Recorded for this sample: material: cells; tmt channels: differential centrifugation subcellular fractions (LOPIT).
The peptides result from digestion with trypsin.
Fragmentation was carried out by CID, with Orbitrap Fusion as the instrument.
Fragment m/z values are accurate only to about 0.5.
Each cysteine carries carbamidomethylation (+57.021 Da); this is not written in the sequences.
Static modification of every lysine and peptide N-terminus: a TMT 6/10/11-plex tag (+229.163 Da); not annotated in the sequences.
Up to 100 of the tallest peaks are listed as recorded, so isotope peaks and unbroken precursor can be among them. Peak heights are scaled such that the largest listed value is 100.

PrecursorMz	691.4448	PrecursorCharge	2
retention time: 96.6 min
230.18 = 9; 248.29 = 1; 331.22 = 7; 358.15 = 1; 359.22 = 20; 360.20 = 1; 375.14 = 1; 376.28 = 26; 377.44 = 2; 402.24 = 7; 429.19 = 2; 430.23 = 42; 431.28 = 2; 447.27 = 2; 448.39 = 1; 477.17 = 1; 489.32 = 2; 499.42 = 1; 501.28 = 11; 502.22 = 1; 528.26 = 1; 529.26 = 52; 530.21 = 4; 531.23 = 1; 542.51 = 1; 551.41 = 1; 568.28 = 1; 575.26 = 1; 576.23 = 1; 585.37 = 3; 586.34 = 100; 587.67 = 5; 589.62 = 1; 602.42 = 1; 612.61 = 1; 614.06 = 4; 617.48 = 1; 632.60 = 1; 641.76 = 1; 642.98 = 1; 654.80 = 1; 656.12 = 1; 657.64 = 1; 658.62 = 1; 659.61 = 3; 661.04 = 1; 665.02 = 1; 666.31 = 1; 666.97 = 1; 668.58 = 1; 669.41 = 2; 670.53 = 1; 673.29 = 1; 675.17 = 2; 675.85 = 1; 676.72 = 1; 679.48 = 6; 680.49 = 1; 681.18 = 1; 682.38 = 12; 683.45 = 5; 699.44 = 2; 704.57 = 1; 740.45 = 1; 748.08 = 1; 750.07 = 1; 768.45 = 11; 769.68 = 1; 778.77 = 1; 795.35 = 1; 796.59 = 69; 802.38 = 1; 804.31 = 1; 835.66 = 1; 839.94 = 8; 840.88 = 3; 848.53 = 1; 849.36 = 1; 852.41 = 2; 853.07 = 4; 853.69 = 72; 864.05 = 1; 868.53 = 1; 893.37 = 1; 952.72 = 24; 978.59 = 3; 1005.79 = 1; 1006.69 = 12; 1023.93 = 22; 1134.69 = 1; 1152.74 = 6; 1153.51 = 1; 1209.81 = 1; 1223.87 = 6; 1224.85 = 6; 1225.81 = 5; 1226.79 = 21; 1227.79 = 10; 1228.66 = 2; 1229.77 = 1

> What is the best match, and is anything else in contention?
EAVGPLPLK
Confidence: high, 99%

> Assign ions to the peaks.
331.22 (a1); 359.22 (b1); 360.20 (b1 iso1); 376.28 (y1); 377.44 (y1 iso1); 402.24 (a2); 430.23 (b2); 431.28 (b2 iso1); 489.32 (y2); 501.28 (a3); 529.26 (b3); 530.21 (b3 iso1); 586.34 (b4); 682.38 (precursor-18(2+)); 683.45 (b5); 699.44 (y4); 768.45 (a6); 796.59 (y5); 853.69 (y6); 952.72 (y7); 978.59 (a8); 1006.69 (b8)

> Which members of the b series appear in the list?
b1, b2, b3, b4, b5 and b8.

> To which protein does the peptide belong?
Coatomer subunit beta (PAPYR_2611, A0ABQ8US33), residues 496 to 504.

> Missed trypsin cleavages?
Zero.